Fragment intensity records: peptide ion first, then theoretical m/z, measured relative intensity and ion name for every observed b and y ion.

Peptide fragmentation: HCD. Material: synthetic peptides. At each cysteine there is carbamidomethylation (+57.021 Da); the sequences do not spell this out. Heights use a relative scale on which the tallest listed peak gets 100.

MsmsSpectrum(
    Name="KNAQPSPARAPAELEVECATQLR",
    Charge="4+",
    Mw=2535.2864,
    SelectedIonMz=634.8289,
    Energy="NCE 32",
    peakList={175.119: (10, "y1"), 259.158: (1, "y4 2+"), 288.203: (13, "y2"), 313.666: (4, "b6 2+"), 314.182: (2, "b3"), 374.692: (7, "y6 2+"), 416.262: (12, "y3"), 439.213: (2, "y7 2+"), 442.241: (6, "b4"), 488.748: (2, "y8 2+"), 511.281: (1, "b10 2+"), 517.309: (33, "y4"), 588.346: (34, "y5"), 595.325: (6, "b12 2+"), 626.326: (3, "b6"), 659.847: (62, "b13 2+"), 716.389: (45, "b14 2+"), 748.377: (59, "y6"), 750.371: (7, "b21 3+"), 780.910: (100, "b15 2+"), 830.444: (21, "b16 2+"), 877.420: (44, "y7"), 894.966: (13, "b17 2+"), 955.991: (2, "y17 2+"), 974.981: (2, "b18 2+"), 976.488: (13, "y8"), 1010.499: (1, "b19 2+"), 1021.554: (2, "b10"), 1105.531: (3, "y9"), 1318.686: (2, "b13")}
)

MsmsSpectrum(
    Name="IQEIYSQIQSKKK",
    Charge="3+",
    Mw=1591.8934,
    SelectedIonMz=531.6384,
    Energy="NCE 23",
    peakList={147.113: (2, "y1"), 242.150: (42, "b2"), 371.193: (8, "b3"), 473.788: (3, "y8 2+"), 484.277: (2, "b4"), 490.335: (1, "y4"), 555.319: (14, "y9 2+"), 611.861: (15, "y10 2+"), 618.393: (2, "y5"), 676.383: (100, "y11 2+"), 740.412: (25, "y12 2+")}
)

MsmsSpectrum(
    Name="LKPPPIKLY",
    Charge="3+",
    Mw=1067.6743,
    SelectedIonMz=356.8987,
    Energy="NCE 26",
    peakList={170.123: (2, "b3 2+"), 182.081: (23, "y1"), 218.650: (8, "b4 2+"), 242.186: (73, "b2"), 267.176: (23, "b5 2+"), 295.165: (20, "y2"), 317.202: (15, "y5 2+"), 323.718: (8, "b6 2+"), 339.239: (55, "b3"), 365.729: (36, "y6 2+"), 387.765: (7, "b7 2+"), 414.255: (100, "y7 2+"), 423.260: (79, "y3"), 436.292: (34, "b4"), 444.307: (2, "b8 2+"), 478.302: (76, "y8 2+"), 533.345: (16, "b5"), 536.344: (67, "y4"), 633.397: (90, "y5"), 646.429: (8, "b6"), 730.450: (27, "y6"), 774.524: (4, "b7"), 827.503: (7, "y7")}
)

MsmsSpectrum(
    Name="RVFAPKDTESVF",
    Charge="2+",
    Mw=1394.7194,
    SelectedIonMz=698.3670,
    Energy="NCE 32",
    peakList={166.086: (8, "y1"), 256.177: (5, "b2"), 265.155: (8, "y2"), 403.245: (17, "b3"), 407.732: (14, "b7 2+"), 458.256: (11, "b8 2+"), 474.282: (100, "b4"), 522.777: (14, "b9 2+"), 566.293: (25, "b10 2+"), 571.335: (7, "b5"), 615.828: (23, "b11 2+"), 699.430: (22, "b6"), 814.457: (32, "b7"), 915.505: (7, "b8"), 922.452: (5, "y8"), 993.489: (1, "y9"), 1044.547: (17, "b9"), 1131.579: (6, "b10"), 1230.648: (1, "b11")}
)

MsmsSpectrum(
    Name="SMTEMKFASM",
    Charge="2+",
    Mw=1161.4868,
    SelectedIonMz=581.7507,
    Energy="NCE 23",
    peakList={150.058: (24, "y1"), 219.080: (43, "b2"), 237.090: (38, "y2"), 308.127: (3, "y3"), 320.127: (19, "b3"), 449.170: (8, "b4"), 455.196: (3, "y4"), 463.709: (12, "b8 2+"), 472.714: (39, "y8 2+"), 507.225: (3, "b9 2+"), 538.235: (6, "y9 2+"), 580.211: (5, "b5"), 583.291: (17, "y5"), 714.331: (39, "y6"), 843.374: (28, "y7"), 855.374: (5, "b7"), 926.411: (37, "b8"), 944.422: (100, "y8"), 1013.443: (19, "b9")}
)

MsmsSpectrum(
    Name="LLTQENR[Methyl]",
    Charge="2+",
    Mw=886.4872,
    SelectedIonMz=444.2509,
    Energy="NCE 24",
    peakList={189.135: (6, "y1"), 227.175: (27, "b2"), 280.643: (3, "y4 2+"), 303.178: (5, "y2"), 328.223: (4, "b3"), 331.167: (22, "y5 2+"), 387.709: (5, "y6 2+"), 432.220: (12, "y3"), 560.279: (18, "y4"), 661.326: (100, "y5"), 774.410: (10, "y6")}
)

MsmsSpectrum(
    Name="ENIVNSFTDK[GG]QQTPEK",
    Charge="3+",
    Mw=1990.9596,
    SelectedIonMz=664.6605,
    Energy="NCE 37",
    peakList={147.113: (18, "y1"), 244.093: (56, "b2"), 276.155: (12, "y2"), 357.177: (12, "b3"), 373.208: (100, "y3"), 456.245: (6, "b4"), 474.256: (28, "y4"), 486.759: (5, "y7 2+"), 544.273: (3, "y8 2+"), 594.796: (4, "y9 2+"), 602.314: (18, "y5"), 668.331: (5, "y10 2+"), 711.847: (3, "y11 2+"), 730.373: (22, "y6"), 972.511: (17, "y7"), 1087.538: (19, "y8"), 1188.585: (27, "y9"), 1335.654: (7, "y10"), 1422.686: (6, "y11")}
)

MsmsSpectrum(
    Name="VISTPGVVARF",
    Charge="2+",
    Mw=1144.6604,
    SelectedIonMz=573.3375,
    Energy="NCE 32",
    peakList={166.086: (5, "y1"), 213.160: (29, "b2"), 300.192: (4, "b3"), 322.187: (2, "y2"), 373.221: (24, "y7 2+"), 393.224: (3, "y3"), 423.745: (5, "y8 2+"), 492.293: (9, "y4"), 591.361: (3, "y5"), 648.383: (11, "y6"), 745.436: (96, "y7"), 846.483: (9, "y8"), 933.515: (100, "y9"), 1046.599: (3, "y10")}
)

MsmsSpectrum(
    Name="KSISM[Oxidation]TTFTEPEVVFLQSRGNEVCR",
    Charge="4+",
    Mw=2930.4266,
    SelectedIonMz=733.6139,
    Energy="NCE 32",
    peakList={175.119: (9, "y1"), 329.218: (2, "b3"), 416.250: (1, "b4"), 434.218: (3, "y3"), 489.233: (3, "y8 2+"), 507.252: (2, "b9 2+"), 553.262: (7, "y9 2+"), 563.286: (4, "b5"), 597.305: (27, "y15 3+"), 609.804: (14, "y10 2+"), 620.300: (1, "b11 2+"), 664.333: (4, "b6"), 683.338: (39, "y11 2+"), 684.821: (2, "b12 2+"), 732.872: (49, "y12 2+"), 733.377: (97, "b19 3+"), 765.381: (8, "b7"), 782.407: (45, "y13 2+"), 846.928: (24, "y14 2+"), 895.454: (100, "y15 2+"), 912.450: (7, "b8"), 959.976: (5, "y16 2+"), 1010.499: (8, "y17 2+"), 1013.497: (4, "b9"), 1084.034: (1, "y18 2+"), 1142.540: (9, "b10")}
)

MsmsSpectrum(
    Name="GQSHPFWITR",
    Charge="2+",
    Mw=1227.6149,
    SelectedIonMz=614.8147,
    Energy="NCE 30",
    peakList={175.119: (8, "y1"), 186.087: (7, "b2"), 273.119: (2, "b3"), 276.167: (3, "y2"), 389.251: (3, "y3"), 410.178: (17, "b4"), 410.229: (4, "y6 2+"), 478.759: (10, "y7 2+"), 522.275: (7, "y8 2+"), 575.330: (6, "y4"), 654.299: (2, "b6"), 722.398: (6, "y5"), 819.451: (100, "y6"), 840.379: (2, "b7"), 953.463: (2, "b8"), 956.510: (7, "y7"), 1043.542: (13, "y8")}
)

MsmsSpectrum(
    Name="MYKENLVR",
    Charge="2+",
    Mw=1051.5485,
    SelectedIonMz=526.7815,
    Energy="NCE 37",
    peakList={175.119: (26, "y1"), 274.187: (6, "y2"), 295.111: (3, "b2"), 379.730: (30, "y6 2+"), 387.271: (6, "y3"), 461.261: (11, "y7 2+"), 501.314: (43, "y4"), 552.249: (3, "b4"), 630.357: (100, "y5"), 758.452: (95, "y6"), 921.515: (37, "y7")}
)